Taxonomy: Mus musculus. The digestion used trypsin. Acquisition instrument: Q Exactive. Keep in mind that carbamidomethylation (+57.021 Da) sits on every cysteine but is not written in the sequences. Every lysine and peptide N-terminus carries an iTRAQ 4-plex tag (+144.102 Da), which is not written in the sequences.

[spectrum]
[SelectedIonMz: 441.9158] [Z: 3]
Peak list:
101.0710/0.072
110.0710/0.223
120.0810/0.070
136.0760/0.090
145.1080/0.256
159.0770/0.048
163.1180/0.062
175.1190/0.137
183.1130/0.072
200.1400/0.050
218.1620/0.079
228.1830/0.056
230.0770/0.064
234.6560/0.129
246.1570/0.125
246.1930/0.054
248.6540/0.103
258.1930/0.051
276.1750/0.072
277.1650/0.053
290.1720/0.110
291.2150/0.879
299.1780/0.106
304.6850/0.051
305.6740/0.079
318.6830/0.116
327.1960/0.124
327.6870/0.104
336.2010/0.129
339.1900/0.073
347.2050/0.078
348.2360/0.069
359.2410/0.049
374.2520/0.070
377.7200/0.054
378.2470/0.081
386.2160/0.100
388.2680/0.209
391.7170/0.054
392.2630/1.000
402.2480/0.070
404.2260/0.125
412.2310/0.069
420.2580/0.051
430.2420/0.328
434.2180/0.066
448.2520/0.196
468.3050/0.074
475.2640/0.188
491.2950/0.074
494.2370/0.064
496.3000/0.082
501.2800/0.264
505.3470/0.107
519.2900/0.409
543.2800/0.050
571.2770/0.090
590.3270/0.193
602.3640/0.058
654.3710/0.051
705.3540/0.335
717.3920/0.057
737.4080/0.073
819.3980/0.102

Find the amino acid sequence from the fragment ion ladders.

The 3+ precursor at m/z 441.9158 corresponds to a neutral mass of 1322.726 Da.

Reading the y ions from the C-terminus, with water plus a proton (19.018) as the start:
y1 291.2150: +272.1972 = K(+144.10)
y2 392.2630: +101.0480 = T
y3 505.3470: +113.0840 = L/I
MH+ - last y ion: 818.39 = an unread stretch

Reading the b ions from the N-terminus, with a proton (1.007) as the start:
b1 246.1570: +245.1497 = T with the terminal +144.10
b2 347.2050: +101.0480 = T
b3 448.2520: +101.0470 = T
b4 519.2900: +71.0380 = A
b5 590.3270: +71.0370 = A
b6 705.3540: +115.0270 = D
b7 819.3980: +114.0440 = N
Last b ion to MH+ minus water: 486.32 = an unread stretch

Match: TTTAADNLTK, calculated mass 1322.729 Da. The steps do not tell L from I, so the letters chosen there are not shown by the ladders.

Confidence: 99%
What each peak is: intact tag at 145.11; a1 at 218.16; internal DN at 230.08; b1 at 246.16; y1 at 291.22; b2 at 347.21; y2-18 at 374.25; y2 at 392.26; a3 at 420.26; b3-18 at 430.24; b3 at 448.25; a4 at 491.30; b4-18 at 501.28; y3 at 505.35; b4 at 519.29; b5 at 590.33; y4-17 at 602.36; b6 at 705.35; y5-17 at 717.39; b7 at 819.40